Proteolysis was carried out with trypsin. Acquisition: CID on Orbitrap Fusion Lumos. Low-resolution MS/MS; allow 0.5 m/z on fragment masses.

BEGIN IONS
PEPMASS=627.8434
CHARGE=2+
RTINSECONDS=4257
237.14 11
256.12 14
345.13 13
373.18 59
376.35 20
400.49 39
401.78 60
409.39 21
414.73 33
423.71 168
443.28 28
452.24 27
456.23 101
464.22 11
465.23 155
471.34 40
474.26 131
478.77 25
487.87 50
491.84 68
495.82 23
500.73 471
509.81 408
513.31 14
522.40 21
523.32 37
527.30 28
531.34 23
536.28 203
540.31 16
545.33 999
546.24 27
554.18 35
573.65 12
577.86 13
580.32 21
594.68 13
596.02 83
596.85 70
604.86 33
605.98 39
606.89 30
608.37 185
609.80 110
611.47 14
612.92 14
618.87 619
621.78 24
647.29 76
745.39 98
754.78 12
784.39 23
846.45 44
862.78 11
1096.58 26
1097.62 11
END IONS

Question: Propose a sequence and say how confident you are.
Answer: [+229.1629]-AVAHHTTAAF
Certainty: firm, 99%
Lower-ranked matches: none in contention

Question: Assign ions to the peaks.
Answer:
y2: 237.14
y6: 647.29
y7: 784.39
b3: 471.34
b4: 608.37
b5: 745.39
b6: 846.45
b6^2: 423.71
b7^2: 474.26
b8^2: 509.81
b9^2: 545.33
b7-18^2: 465.23
b8-18^2: 500.73
b9-18^2: 536.28
a3: 443.28
a4: 580.32
prec-18^2: 618.87

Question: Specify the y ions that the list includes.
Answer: y2, y6 and y7.

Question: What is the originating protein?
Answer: 26S proteasome regulatory subunit 6B (Psmc4, Q63570), residues 218 to 227.